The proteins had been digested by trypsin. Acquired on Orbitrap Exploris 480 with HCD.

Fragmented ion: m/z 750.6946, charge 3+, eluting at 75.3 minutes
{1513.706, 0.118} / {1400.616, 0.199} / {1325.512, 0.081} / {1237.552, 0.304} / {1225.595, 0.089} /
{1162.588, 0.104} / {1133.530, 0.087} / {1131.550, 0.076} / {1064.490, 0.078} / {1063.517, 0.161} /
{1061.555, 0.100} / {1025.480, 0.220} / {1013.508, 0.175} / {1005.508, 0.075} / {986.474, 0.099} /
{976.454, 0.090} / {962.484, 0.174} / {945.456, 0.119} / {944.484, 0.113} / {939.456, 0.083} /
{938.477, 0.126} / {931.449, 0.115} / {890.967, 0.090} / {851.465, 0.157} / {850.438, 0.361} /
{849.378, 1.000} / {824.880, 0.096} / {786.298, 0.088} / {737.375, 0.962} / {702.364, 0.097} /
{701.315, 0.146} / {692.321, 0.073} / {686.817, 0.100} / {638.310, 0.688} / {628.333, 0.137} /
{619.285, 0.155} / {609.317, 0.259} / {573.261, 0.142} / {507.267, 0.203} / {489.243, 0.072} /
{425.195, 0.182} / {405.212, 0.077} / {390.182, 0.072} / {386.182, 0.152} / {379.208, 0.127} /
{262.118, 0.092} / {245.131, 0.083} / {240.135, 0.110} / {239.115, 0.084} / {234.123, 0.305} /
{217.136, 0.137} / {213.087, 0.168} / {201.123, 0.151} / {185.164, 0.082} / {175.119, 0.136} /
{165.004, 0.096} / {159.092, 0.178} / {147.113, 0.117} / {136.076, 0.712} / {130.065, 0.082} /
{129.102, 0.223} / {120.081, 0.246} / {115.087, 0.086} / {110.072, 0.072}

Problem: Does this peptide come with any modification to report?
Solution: No.

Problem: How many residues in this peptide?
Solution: Length: 19 residues.

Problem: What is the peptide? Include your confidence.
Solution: NFQIVHGNDPDYIVMQFGR (0.90)

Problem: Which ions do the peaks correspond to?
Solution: [(110.072, "immonium H"), (120.081, "immonium F"), (136.076, "immonium Y"), (175.119, "y1+"), (213.087, "internal DP"), (234.123, "a2+"), (262.118, "b2+"), (379.208, "y3+"), (507.267, "y4+"), (619.285, "b11++"), (638.310, "y5+"), (737.375, "y6+"), (824.880, "y14++"), (986.474, "y17-NH3++"), (1025.480, "b9+"), (1225.595, "y10+"), (1237.552, "b11+"), (1400.616, "b12+"), (1513.706, "b13+")]

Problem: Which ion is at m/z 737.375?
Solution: For m/z 737.375, the assignment is y6+: the last 6 residues (VMQFGR), charge 1+.

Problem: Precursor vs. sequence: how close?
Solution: Calculated m/z: 750.6969; error: -3.0 ppm.

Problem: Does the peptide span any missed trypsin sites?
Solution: None present.